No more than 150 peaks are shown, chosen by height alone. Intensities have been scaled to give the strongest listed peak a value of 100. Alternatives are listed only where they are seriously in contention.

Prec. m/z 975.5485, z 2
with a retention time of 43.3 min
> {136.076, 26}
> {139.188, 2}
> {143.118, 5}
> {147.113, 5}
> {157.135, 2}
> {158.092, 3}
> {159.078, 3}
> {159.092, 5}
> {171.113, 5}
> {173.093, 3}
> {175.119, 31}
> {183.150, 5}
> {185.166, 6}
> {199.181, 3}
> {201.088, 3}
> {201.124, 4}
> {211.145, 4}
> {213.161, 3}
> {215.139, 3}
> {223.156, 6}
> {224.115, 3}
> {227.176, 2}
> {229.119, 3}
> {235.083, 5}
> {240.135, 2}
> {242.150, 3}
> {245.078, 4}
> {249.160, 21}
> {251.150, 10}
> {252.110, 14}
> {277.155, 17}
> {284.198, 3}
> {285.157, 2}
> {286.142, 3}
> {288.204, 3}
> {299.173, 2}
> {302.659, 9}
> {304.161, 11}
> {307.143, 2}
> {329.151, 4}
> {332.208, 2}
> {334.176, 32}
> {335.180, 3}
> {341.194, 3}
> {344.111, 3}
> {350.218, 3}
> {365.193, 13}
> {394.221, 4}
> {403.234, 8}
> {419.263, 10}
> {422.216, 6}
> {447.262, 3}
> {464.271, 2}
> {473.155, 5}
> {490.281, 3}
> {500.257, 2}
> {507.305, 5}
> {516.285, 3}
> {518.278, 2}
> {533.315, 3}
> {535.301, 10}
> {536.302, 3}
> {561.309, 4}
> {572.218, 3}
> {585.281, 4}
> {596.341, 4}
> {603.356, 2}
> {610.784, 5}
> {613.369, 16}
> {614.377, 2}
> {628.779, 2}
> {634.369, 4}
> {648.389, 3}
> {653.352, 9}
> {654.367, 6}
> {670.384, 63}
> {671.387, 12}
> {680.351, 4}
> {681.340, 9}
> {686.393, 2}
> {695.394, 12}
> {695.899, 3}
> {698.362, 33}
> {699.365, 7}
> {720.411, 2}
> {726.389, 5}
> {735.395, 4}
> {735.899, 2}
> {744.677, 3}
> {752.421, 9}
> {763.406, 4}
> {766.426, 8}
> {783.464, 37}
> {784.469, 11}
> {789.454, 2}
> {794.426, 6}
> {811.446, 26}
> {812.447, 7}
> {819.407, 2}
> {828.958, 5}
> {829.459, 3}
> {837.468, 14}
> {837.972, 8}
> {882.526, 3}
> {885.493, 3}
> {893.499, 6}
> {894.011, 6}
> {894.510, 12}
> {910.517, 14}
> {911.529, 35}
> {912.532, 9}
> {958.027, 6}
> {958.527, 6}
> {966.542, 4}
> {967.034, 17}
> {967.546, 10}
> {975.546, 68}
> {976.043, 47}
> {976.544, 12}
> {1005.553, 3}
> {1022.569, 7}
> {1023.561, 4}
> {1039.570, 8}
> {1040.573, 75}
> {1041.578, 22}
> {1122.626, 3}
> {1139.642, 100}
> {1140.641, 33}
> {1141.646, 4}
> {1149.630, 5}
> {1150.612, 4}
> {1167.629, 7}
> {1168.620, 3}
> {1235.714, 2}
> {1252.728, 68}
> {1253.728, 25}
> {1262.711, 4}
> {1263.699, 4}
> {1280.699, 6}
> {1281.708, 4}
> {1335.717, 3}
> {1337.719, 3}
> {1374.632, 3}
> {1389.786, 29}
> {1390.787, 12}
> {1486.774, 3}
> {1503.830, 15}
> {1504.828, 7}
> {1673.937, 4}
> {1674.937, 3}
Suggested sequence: YLGLNHLVEQLGPLVER
Confidence in the match: 0.99
Intensity explained: 84%; Bonds covered: 14 of 16; From protein: Delta-aminolevulinic acid dehydratase (EmuJ_000471300, A0A068XYG4); Location: 86-102; Species: Echinococcus multilocularis
Labelled peaks:
1139.642	y10
1040.573	y9
1252.728	y11
975.546	prec++
670.384	y6
976.043	prec++ isotope
783.464	y7
911.529	y8
698.362	b6
1140.641	y10 isotope
334.176	b3
175.119	y1
1389.786	y12
136.076	imm Y
811.446	b7
1253.728	y11 isotope
1041.578	y9 isotope
249.160	a2
277.155	b2
967.034	prec-NH3++
613.369	y5
1503.830	y13
910.517	b8
252.110	int NH
837.468	y15++
365.193	int LNH
976.544	prec++ 2nd isotope
695.394	y12++
671.387	y6 isotope
894.510	y8-NH3
1390.787	y12 isotope
784.469	y7 isotope
304.161	y2
251.150	int HL
419.263	a4
653.352	y6-NH3
912.532	y8 isotope
681.340	b6-NH3
752.421	y13++
403.234	y3
1039.570	b9
837.972	y15++ isotope
1022.569	y9-H2O
812.447	b7 isotope
1167.629	b10
699.365	b6 isotope
1504.828	y13 isotope
794.426	b7-NH3
185.166	int LV-CO
1280.699	b11
893.499	b8-NH3
422.216	int GLNH
223.156	int HL-CO
171.113	int LG
183.150	int PL-CO
828.958	y15-NH3++
143.118	int LG-CO
966.542	prec-H2O++
1141.646	y10 2nd isotope
596.341	y5-NH3
680.351	b6-H2O
561.309	b5
1673.937	y15
211.145	int PL
201.124	int VE-CO
1281.708	b11 isotope
1337.719	b12
829.459	y15-NH3++ isotope
335.180	b3 isotope
242.150	int QL
1122.626	y10-NH3
224.115	int NH-CO
695.899	y12++ isotope
350.218	int HLV
284.198	int LGL
158.092	y1-NH3
213.161	int LV
882.526	a8
447.262	b4
885.493	y16-NH3++
229.119	int VE
1674.937	y15 isotope
299.173	int QLG
285.157	int GLN
614.377	y5 isotope
1235.714	y11-NH3
686.393	y12-H2O++

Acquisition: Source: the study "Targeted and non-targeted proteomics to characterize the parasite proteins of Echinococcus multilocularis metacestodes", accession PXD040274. Derived from Echinococcus multilocularis. Sample details: material: metacestode vesicle tissue; method: nanoLC C18, Q Exactive, data-dependent label-free. The digestion used trypsin. Fragmentation: HCD.